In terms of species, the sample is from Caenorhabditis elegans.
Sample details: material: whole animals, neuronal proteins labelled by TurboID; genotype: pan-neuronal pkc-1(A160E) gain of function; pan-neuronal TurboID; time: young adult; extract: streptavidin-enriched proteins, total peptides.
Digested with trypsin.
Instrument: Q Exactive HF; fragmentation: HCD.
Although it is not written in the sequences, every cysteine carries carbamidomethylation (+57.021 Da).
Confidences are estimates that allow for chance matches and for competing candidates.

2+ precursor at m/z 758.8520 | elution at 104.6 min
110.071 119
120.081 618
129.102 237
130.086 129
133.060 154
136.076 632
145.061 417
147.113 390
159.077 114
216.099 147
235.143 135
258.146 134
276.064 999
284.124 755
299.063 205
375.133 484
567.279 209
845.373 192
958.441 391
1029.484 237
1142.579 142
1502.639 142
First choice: DCVLALYDYQEK
Conf.: 99%
PTMs: only the fixed ones
Elemental formula: C67H101N15O23S
Mass error: -1.4 ppm
Explained intensity: 60%
Bonds covered: 7 of 11
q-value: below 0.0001
From protein: Spectrin alpha chain (spc-1, Q21408)
Precursor neutral mass: 1515.689 Da
Peak annotations: 129.102 y1-H2O | 130.086 y1-NH3 | 136.076 Y immonium | 147.113 y1 | 258.146 y2-H2O | 276.064 b2 | 375.133 b3 | 567.279 y4 | 845.373 y6 | 958.441 y7 | 1029.484 y8 | 1142.579 y9